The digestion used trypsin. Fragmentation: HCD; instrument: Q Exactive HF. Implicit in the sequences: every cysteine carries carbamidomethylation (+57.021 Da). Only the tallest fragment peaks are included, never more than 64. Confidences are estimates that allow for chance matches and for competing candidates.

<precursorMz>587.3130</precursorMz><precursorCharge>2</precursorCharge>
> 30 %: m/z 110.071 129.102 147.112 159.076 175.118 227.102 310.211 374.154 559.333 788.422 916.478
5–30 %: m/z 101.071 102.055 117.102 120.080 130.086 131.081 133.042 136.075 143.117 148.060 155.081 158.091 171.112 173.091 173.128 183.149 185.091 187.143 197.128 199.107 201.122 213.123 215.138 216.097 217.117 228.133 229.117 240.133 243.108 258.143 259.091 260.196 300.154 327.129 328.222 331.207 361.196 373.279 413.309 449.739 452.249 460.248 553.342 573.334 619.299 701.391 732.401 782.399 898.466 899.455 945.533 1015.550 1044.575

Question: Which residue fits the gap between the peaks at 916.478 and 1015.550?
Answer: The residue mass of valine (V) is 99.068, which matches the gap of 99.072.

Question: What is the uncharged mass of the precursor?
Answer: Take the m/z, subtract 1.00728, multiply what remains by 2, and you get 1172.611 Da.

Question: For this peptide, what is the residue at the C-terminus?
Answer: Arginine (R)

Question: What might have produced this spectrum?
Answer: SAVQSQLEGVR
Assignment confidence: 0.99

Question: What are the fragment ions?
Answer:
* 101.071 = imm. Q
* 102.055 = imm. E
* 131.081 = a2
* 158.091 = y1-NH3
* 159.076 = b2
* 175.118 = y1
* 240.133 = b3-H2O
* 258.143 = b3
* 300.154 = internal LEG
* 331.207 = y3
* 449.739 = y8-H2O 2+
* 460.248 = y4
* 573.334 = y5
* 701.391 = y6
* 788.422 = y7
* 898.466 = y8-H2O
* 899.455 = y8-NH3
* 916.478 = y8
* 1015.550 = y9

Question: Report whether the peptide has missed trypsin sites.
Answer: None present.

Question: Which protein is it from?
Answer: Exocyst complex component 3-like (LOC116305370, A0A6P8IVJ4, Actinia tenebrosa), residues 53 to 63.

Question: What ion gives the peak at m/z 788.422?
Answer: At m/z 788.422: y7, corresponding to the last 7 residues (SQLEGVR), charge 1+.